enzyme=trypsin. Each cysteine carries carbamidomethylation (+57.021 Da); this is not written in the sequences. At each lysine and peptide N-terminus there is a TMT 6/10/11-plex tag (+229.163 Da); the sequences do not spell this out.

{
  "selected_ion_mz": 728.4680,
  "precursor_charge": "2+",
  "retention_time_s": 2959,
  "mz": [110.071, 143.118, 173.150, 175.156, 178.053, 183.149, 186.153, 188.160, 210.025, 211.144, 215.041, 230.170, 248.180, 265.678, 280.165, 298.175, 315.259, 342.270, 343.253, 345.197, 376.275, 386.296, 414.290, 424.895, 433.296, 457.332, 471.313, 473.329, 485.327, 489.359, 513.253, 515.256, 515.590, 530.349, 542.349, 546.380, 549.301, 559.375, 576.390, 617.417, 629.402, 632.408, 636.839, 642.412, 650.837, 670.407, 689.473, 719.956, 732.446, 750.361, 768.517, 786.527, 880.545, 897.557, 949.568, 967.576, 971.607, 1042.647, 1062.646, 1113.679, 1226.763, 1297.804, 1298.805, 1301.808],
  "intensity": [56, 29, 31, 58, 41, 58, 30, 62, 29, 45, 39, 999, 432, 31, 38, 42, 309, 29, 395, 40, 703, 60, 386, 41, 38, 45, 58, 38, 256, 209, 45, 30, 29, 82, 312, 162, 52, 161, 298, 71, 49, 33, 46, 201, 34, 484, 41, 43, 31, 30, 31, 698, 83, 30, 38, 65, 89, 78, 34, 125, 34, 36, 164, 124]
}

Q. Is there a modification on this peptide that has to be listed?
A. No.

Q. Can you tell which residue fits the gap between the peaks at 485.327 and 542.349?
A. For a gap of 57.022, the match is glycine (G), with residue mass 57.021.

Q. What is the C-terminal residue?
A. The residue is lysine (K).

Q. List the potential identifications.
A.
1. IAAGQPLSIK (0.99)

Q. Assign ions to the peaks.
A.
  230.17 intact tag
  376.28 y1
  786.53 y5
  670.41 b5
  343.25 b1
  414.29 b2
  542.35 b4
  315.26 a1
  576.39 y3
  485.33 b3
  489.36 y2
  642.41 a5
  1113.68 y9
  971.61 y7
  880.55 b7
  1042.65 y8
  967.58 b8
  386.30 a2
  183.15 int(PL-28)
  211.14 int(PL)
  457.33 a3
  719.96 p-17^2
  298.18 int(PLS)
  689.47 y4
  949.57 b8-18
  280.17 int(PLS-18)
  1062.65 b9-18
  768.52 y5-18
  897.56 y6-17

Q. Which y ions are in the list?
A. y1, y2, y3, y4, y5, y7, y8 and y9.

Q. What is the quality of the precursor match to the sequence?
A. Theory gives m/z 728.4686; the error is then -0.8 ppm.

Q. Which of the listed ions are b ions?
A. b1, b2, b3, b4, b5, b7 and b8.